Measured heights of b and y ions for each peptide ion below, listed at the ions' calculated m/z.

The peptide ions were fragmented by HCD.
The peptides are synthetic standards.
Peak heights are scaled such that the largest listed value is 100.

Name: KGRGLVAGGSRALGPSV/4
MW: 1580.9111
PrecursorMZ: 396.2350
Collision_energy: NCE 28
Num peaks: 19
118.086 20 y1
205.118 4 y2
302.171 1 y3
306.203 7 b6++
341.722 8 b7++
342.225 2 b3
370.232 2 b8++
370.888 3 b12+++
399.246 4 b4
408.583 8 b13+++
427.590 90 b14+++
459.941 3 b15+++
488.951 17 b16+++
512.330 1 b5
555.828 2 b12++
611.399 4 b6
612.370 7 b13++
640.881 100 b14++
682.436 1 b7

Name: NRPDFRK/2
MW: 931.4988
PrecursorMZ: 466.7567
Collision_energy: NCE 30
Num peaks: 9
147.113 26 y1
271.151 12 b2
303.214 5 y2
331.685 5 y5++
393.704 12 b6++
409.735 4 y6++
450.282 63 y3
483.231 100 b4
662.362 22 y5

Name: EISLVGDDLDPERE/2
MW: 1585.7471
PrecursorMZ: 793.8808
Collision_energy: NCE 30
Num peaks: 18
148.060 2 y1
243.134 22 b2
304.162 7 y2
330.166 26 b3
433.204 1 y3
443.250 14 b4
530.257 100 y4
542.318 5 b5
572.759 5 y10++
629.302 1 y11++
645.284 12 y5
758.368 14 y6
873.395 14 y7
988.422 10 y8
1045.443 98 y9
1144.512 37 y10
1257.596 7 y11
1344.628 20 y12

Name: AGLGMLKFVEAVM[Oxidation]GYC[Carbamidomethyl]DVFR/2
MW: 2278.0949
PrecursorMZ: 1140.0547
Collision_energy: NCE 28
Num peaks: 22
175.119 45 y1
322.187 18 y2
421.256 45 y3
430.212 36 b5
543.296 55 b6
671.391 45 b7
696.313 9 y5
818.459 100 b8
868.910 18 y14++
916.398 64 y7
917.528 91 b9
925.452 18 y15++
1046.570 45 b10
1063.434 64 y8
1076.025 36 y18++
1117.607 45 b11
1162.502 36 y9
1216.676 45 b12
1233.539 64 y10
1362.582 64 y11
1461.650 64 y12
1608.719 55 y13

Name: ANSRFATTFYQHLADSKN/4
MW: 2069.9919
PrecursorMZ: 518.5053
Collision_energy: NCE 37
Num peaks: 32
133.061 100 y1
186.087 31 b2
215.114 2 b4++
261.156 27 y2
273.119 5 b3
324.167 4 b6++
348.188 64 y3
374.690 2 b7++
392.701 22 y7++
429.220 27 b4
456.730 4 y8++
463.215 21 y4
534.252 51 y5
538.262 27 y9++
576.289 41 b5
611.796 23 y10++
629.311 10 y16+++
644.309 4 b11++
647.326 80 b6
662.320 9 y11++
667.326 2 y17+++
712.839 5 b12++
748.374 20 b7
769.381 2 b13++
784.395 40 y7
849.421 10 b8
862.413 4 b15++
912.453 5 y8
943.463 9 y16++
996.490 2 b9
1075.517 7 y9
1287.612 2 b11

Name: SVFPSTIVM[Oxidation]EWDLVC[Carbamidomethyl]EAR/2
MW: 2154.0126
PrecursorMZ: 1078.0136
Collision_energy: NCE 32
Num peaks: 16
175.119 31 y1
187.108 46 b2
246.156 43 y2
334.176 33 b3
535.229 94 y4
634.298 53 y5
747.382 78 y6
862.409 66 y7
911.429 81 y15++
984.963 53 y16++
1048.488 100 y8
1177.531 94 y9
1324.566 96 y10
1423.634 99 y11
1536.719 31 y12
1821.851 31 y15

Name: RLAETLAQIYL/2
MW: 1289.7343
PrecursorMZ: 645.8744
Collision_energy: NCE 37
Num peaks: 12
132.102 7 y1
295.165 27 y2
342.706 4 b6++
378.224 7 b7++
470.272 4 b4
498.795 2 b9++
571.320 15 b5
684.404 39 b6
755.441 34 b7
883.500 100 b8
996.584 33 b9
1159.647 3 b10

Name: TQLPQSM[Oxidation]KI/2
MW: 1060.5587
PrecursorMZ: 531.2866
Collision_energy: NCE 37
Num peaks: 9
230.114 100 b2
260.197 8 y2
343.198 7 b3
360.191 7 y6++
407.232 4 y3
494.264 14 y4
622.323 3 y5
719.376 36 y6
832.460 9 y7

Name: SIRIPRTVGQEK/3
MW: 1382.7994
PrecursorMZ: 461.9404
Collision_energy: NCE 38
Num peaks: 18
147.113 54 y1
201.123 30 b2
276.155 10 y2
357.224 41 b3
362.235 25 b6++
412.759 19 b7++
457.756 6 y8++
461.235 16 y4
462.293 29 b8++
470.309 24 b4
490.804 86 b9++
514.298 8 y9++
554.833 100 b10++
560.304 8 y5
619.354 27 b11++
661.352 8 y6
914.505 10 y8
980.600 6 b9

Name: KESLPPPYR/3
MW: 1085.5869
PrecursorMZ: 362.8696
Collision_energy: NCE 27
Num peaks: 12
175.119 24 y1
218.121 1 y3++
258.145 20 b2
266.648 8 y4++
278.160 3 b5++
315.174 8 y5++
338.182 8 y2
345.177 4 b3
435.235 100 y3
458.261 77 b4
532.288 65 y4
555.314 14 b5

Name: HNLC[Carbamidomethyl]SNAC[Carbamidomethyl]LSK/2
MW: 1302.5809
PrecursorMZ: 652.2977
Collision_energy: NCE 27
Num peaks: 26
147.113 16 y1
234.145 44 y2
252.109 100 b2
347.229 12 y3
365.193 23 b3
399.172 12 b7++
470.205 2 y8++
479.187 5 b8++
507.260 15 y4
525.224 12 b4
526.747 2 y9++
535.729 2 b9++
578.297 8 y5
579.245 5 b10++
583.768 8 y10++
612.256 3 b5
692.340 7 y6
726.299 6 b6
779.372 22 y7
797.336 16 b7
939.402 53 y8
957.367 20 b8
1052.486 78 y9
1070.451 19 b9
1157.483 10 b10
1166.529 69 y10

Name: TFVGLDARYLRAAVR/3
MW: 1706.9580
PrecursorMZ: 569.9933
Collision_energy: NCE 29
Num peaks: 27
175.119 100 y1
249.123 100 b2
274.187 22 y2
286.685 1 y5++
343.227 11 y6++
345.224 42 y3
348.192 26 b3
405.213 9 b4
416.262 23 y4
424.759 5 y7++
502.809 44 y8++
518.297 3 b5
538.328 68 y9++
572.363 64 y5
595.841 12 y10++
633.324 5 b6
646.859 6 b11++
652.383 6 y11++
680.894 32 y12++
685.447 84 y6
717.896 2 b13++
730.428 39 y13++
767.430 14 b14++
803.962 2 y14++
848.510 31 y7
1004.611 73 y8
1075.648 25 y9

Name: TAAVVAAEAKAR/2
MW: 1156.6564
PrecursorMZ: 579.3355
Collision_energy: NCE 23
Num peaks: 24
173.092 22 b2
175.119 7 y1
244.129 70 b3
246.156 12 y2
343.198 88 b4
358.706 3 y7++
374.251 8 y3
408.240 17 y8++
442.266 37 b5
445.288 17 y4
457.775 41 y9++
493.293 97 y10++
513.303 17 b6
528.812 13 y11++
574.331 27 y5
584.340 8 b7
645.368 51 y6
713.383 6 b8
716.405 100 y7
815.473 90 y8
912.515 1 b10
914.542 15 y9
983.552 3 b11
985.579 13 y10

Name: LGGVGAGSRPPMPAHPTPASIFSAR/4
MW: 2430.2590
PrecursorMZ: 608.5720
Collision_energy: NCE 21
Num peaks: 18
171.113 8 b2
228.134 7 b3
327.203 14 b4
424.735 5 y8++
455.261 3 b6
523.785 4 y10++
528.609 5 b17+++
640.668 1 y18+++
659.676 16 y19+++
683.355 12 y20+++
693.359 4 b15++
702.362 100 y21+++
735.385 7 y22+++
754.392 30 y23+++
773.399 43 y24+++
792.409 3 b17++
848.462 7 y8
1046.563 3 y10